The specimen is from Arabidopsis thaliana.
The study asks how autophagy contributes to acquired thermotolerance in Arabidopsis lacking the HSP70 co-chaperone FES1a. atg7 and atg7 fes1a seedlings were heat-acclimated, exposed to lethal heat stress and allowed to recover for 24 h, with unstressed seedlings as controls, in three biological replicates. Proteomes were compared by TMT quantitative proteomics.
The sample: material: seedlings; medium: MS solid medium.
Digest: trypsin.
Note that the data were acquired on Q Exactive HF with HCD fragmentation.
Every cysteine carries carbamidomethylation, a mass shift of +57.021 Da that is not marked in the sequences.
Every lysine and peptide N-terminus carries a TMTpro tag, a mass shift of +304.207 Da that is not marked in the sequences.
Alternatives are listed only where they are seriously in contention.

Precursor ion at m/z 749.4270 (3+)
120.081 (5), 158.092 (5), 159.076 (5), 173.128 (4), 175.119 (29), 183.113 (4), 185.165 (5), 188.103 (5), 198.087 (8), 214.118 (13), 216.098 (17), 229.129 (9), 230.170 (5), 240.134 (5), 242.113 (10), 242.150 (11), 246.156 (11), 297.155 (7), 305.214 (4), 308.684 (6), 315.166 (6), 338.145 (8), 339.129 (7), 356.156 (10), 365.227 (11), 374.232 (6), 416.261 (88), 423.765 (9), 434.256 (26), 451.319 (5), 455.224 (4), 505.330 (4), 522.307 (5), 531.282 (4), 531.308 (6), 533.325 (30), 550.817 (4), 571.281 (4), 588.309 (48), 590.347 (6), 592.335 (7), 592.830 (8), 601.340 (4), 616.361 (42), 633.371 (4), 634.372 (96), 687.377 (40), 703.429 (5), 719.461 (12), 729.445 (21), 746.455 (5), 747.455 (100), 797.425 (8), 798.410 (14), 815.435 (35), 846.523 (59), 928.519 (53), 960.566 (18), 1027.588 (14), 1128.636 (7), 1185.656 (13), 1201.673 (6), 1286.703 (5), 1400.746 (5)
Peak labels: 158.092 y1-17; 159.076 int(TG); 175.119 y1; 188.103 int(NT-28); 198.087 int(NT-18); 214.118 int(VN); 216.098 int(NT); 229.129 y2-17; 242.150 int(LQ); 246.156 y2; 297.155 int(VNT-18); 305.214 intact tag; 315.166 int(VNT); 416.261 y4; 434.256 b1; 505.330 a2; 531.282 y5; 533.325 b2; 571.281 y6-17; 588.309 y6; 616.361 b3-18; 634.372 b3; 687.377 y7; 719.461 a4; 729.445 b4-18; 747.455 b4; 797.425 y8-18; 798.410 y8-17; 815.435 y8; 846.523 b5; 928.519 y9; 960.566 b6; 1027.588 y10; 1128.636 y11; 1185.656 y12; 1201.673 b9-18; 1286.703 y13; 1400.746 y14
Putative peptide: EVTIVNTGTVLQVGDGIAR 99%
Modified residues: only the fixed ones; Formula: C91[13C]7H169N25[15N]2O32; Monoisotopic mass: 2245.2603 Da; Bonds covered: 17 of 18; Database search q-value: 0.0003; From protein: ATP synthase subunit alpha, chloroplastic (atpA, P56757); Protein positions: 23-41; Measured neutral mass: 2245.259 Da; Stretches of unproven order: G16-I17